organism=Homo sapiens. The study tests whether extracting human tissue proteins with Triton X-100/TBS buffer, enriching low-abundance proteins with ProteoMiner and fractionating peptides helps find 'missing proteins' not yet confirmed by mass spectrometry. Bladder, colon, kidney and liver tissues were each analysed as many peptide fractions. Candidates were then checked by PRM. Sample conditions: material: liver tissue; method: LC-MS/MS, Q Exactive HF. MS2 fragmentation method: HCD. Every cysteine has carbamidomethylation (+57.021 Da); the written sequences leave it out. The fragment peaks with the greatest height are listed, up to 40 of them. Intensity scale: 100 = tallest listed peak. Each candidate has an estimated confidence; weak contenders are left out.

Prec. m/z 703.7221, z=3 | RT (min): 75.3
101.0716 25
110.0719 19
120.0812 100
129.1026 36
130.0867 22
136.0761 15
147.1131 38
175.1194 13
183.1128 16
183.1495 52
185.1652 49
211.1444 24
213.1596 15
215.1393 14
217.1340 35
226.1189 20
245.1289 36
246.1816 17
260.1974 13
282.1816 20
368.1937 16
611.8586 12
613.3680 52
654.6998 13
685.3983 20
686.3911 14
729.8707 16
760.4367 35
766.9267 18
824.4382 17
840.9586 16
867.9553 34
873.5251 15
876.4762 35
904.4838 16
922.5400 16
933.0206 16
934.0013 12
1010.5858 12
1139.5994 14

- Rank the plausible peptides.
  FPIAAQVDKEHLFPAAQVK 0.99

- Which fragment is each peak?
  immonium Q	101.0716
immonium H	110.0719
immonium F	120.0812
y1-H2O+	129.1026
y1-NH3+	130.0867
y1+	147.1131
internal PI-CO	183.1495
internal PI	211.1444
a2+	217.1340
b2+	245.1289
y2+	246.1816
internal PIA	282.1816
internal PAAQ	368.1937
y6+	613.3680
y18+++	654.6998
y7+	760.4367
b8-H2O+	824.4382
y15++	840.9586
y8+	873.5251
y16++	876.4762
y17++	933.0206
y9+	1010.5858